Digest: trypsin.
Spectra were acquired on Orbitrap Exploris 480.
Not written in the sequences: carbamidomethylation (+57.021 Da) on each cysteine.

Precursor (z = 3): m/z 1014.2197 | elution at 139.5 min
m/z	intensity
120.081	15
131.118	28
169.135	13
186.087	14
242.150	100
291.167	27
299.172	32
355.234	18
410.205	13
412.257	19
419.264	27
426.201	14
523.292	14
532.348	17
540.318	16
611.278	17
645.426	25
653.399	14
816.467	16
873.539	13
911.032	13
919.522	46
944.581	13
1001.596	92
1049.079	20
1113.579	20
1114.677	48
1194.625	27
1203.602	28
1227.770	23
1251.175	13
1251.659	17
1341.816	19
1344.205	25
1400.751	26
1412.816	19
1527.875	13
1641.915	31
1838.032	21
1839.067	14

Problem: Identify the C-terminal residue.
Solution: K = lysine.

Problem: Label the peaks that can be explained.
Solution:
| m/z | ion |
|---|---|
| 291.167 | y3 +GSK |
| 419.264 | y4 +K |
| 532.348 | y5 +I |
| 645.426 | y6 +L |
| 873.539 | y8 +EV |
| 944.581 | y9 +A |
| 1001.596 | y10 +G |
| 1114.677 | y11 +L |
| 1227.770 | y12 +L |
| 1341.816 | y13 +N |
| 1527.875 | y15 +DA |
| 1641.915 | y16 +N |
| 1838.032 | y18 +PV |
| 919.522 | y18^2 |
| 1194.625 | y23^2 |
| 1251.175 | y24^2 +L |
| 242.150 | b2 +LQ |
| 355.234 | b3 +L |
| 412.257 | b4 +G |
| 540.318 | b5 +Q |
| 653.399 | b6 +L |
| 816.467 | b7 +Y |
| 1203.602 | b11 |
| 523.292 | b5-NH3 |
| 186.087 | int. GQ |
| 299.172 | int. QLG |
| 426.201 | int. PVND |
| 611.278 | int. PVNDAN |

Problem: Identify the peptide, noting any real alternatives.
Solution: LQLGQLYESGNPVNDANLLGAEVLIKGSK
Conf.: 0.99